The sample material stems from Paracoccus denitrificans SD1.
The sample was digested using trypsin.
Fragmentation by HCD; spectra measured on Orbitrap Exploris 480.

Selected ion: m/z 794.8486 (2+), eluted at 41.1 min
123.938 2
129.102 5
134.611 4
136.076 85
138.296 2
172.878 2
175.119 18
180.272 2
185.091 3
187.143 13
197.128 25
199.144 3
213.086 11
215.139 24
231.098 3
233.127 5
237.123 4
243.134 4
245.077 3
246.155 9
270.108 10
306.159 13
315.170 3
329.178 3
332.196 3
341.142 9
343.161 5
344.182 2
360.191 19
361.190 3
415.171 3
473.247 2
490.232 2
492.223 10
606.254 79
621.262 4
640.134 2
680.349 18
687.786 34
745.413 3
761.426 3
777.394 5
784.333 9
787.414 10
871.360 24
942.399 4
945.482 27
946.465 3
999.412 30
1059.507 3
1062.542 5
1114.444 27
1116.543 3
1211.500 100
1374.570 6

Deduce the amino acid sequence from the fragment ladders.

Precursor m/z 794.8486 at 2+ works out to 1587.683 Da neutral mass.

y series, C-terminal end first, starting from the mass of water plus a proton (19.018):
y1 175.119: +156.101 = R
y2 306.159: +131.040 = M
y ion 492.223: +186.064 = possibly W, or A + D, or E + G
y ion 621.262: +129.039 = E
y ion 784.333: +163.071 = Y
y ion 871.360: +87.027 = S
y ion 942.399: +71.039 = A
y ion 999.412: +57.013 = G
y ion 1114.444: +115.032 = D
y ion 1211.500: +97.056 = P
y ion 1374.570: +163.070 = Y
From the end of the y ladder to the whole peptide (MH+): 214.12 = possibly L/I + T

Putting the steps together: <gap 214.12>YPDGASYE<gap 186.064>MR. This is not a full sequence.

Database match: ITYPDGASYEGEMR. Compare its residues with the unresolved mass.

Gap 214.12 -> IT (214.132)
Gap 186.064 -> GE (186.064)
Peptide mass: 1587.688 Da (calculated).

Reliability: 99%
Identified fragments: 136.08 = Imm-Y, 175.12 = y1, 185.09 = int. PD-CO, 187.14 = a2, 197.13 = b2-H2O, 213.09 = int. PD, 215.14 = b2, 270.11 = int. PDG, 306.16 = y2, 341.14 = int. PDGA, 360.19 = b3-H2O, 492.22 = y4, 606.25 = y11^2+, 621.26 = y5, 687.79 = y12^2+, 784.33 = y6, 871.36 = y7, 942.40 = y8, 999.41 = y9, 1114.44 = y10, 1211.50 = y11, 1374.57 = y12